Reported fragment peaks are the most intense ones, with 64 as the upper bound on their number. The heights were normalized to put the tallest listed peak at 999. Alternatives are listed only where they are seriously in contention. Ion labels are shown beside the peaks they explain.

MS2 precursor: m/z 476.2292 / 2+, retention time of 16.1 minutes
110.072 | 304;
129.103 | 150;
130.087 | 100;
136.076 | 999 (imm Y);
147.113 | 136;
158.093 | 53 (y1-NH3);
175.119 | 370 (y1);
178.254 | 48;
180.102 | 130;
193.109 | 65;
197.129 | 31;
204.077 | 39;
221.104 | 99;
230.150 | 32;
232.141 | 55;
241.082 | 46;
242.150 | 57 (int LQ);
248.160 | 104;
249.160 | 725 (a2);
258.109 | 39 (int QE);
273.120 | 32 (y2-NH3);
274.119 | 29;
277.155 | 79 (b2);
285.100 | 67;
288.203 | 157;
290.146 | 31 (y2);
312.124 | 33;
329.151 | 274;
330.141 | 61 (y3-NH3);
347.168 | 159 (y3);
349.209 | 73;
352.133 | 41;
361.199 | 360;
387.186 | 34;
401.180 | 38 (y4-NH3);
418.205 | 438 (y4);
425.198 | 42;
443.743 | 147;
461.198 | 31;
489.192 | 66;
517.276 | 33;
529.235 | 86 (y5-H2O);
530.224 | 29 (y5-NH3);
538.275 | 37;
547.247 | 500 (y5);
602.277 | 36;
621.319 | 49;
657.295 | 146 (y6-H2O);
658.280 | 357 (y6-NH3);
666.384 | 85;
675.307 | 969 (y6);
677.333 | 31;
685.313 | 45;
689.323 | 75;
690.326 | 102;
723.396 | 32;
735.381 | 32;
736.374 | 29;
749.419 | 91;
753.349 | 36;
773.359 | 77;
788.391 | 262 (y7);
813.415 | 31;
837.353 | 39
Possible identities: {"YLQEAGDR": "confident"}
Mods: none
Molecular formula: C40H62N12O15
Monoisotopic mass: 950.4458 Da
Intensity explained: 60%
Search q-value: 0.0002
Precursor neutral mass: 950.444 Da

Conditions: Biological source: Moorella thermoacetica ATCC 39073. Sample details: strain: ATCC 39073. Cleaved with trypsin. Which instrument and fragmentation? Orbitrap Fusion Lumos and HCD.